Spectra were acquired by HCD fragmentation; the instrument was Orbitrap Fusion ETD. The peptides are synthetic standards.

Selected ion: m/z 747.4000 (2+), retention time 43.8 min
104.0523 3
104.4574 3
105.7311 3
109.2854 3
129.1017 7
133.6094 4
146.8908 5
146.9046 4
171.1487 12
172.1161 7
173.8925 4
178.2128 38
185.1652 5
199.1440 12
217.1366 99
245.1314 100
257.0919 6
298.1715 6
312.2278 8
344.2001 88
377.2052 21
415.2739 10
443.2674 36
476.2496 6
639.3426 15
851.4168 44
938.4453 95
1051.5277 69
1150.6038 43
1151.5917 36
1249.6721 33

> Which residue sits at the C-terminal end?
Residue: lysine (K).

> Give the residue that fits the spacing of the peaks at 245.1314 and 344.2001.
Spacing 99.0687 -> valine (V), residue mass 99.0684.

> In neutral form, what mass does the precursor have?
A neutral mass of 1492.785 Da follows from (m/z − 1.00728) × 2.

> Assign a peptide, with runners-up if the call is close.
MIVVLSPDYVTEK
Est. probability: 99%
Alternative assignments: none found

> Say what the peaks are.
- y3, 377.2052
- y5, 639.3426
- y7, 851.4168
- y8, 938.4453
- y9, 1051.5277
- y10, 1150.6038
- y11, 1249.6721
- b2, 245.1314
- b3, 344.2001
- b4, 443.2674
- y1-H2O, 129.1017
- a2, 217.1366
- a4, 415.2739
- internal-VV-CO, 171.1487
- internal-VV, 199.1440
- internal-IVV, 312.2278
- immonium M, 104.0523

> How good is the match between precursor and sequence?
From the calculated m/z, 747.3996, an error of +0.5 ppm follows.

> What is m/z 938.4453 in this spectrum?
The annotation at m/z 938.4453 is y8, which stands for the last 8 residues (SPDYVTEK), charge 1+.

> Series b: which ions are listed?
b2, b3 and b4.

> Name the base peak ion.
That's b2 at m/z 245.1314, in other words the first 2 residues (MI), charge 1+.